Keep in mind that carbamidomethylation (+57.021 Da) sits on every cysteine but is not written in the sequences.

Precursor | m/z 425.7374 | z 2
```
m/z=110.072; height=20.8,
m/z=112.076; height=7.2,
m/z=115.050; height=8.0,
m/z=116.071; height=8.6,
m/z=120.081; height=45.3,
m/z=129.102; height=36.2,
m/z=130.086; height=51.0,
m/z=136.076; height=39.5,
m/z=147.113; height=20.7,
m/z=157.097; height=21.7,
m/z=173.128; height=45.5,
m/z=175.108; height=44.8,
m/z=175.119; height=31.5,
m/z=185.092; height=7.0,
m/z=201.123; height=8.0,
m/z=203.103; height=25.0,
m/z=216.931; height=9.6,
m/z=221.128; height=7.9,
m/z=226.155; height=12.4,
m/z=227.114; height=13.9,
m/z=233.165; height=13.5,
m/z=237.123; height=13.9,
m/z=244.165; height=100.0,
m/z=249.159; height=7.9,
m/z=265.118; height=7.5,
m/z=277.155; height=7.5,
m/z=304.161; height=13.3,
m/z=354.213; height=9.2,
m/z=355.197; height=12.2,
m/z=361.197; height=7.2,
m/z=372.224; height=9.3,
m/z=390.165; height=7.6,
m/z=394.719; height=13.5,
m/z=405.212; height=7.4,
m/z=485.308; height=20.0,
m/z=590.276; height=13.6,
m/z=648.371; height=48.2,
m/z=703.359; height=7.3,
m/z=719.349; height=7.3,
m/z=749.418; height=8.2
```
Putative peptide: TTYLQPK (prob. 99%)
PTMs: none
Formula: C39H63N9O12
Share of listed intensity explained: 63%
Backbone bonds with an ion: 6 of 6
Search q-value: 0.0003
Source protein: Pentatricopeptide repeat-containing protein-mitochondrial domain-containing protein (A0A0F7SIK7)
Fragment ions:
129.102 → y1-H2O+
130.086 → y1-NH3+
136.076 → imm Y
147.113 → y1+
175.108 → a2+
185.092 → b2-H2O+
203.103 → b2+
226.155 → y2-H2O+
237.123 → internal TY-CO
244.165 → y2+
249.159 → internal YL-CO
265.118 → internal TY
277.155 → internal YL
354.213 → y3-H2O+
355.197 → y3-NH3+
372.224 → y3+
405.212 → internal YLQ
485.308 → y4+
590.276 → b5-NH3+
648.371 → y5+
749.418 → y6+

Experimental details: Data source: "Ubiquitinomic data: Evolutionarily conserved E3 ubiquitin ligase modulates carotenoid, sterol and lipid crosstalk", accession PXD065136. Sample from Phaffia rhodozyma. The sample: strain: CBS 6938; material: cells; time: 12 h culture; extract: K-ε-GG ubiquitin remnant peptide enrichment. Proteins were proteolysed with trypsin. Spectra were acquired by HCD fragmentation; the instrument was Q Exactive HF-X.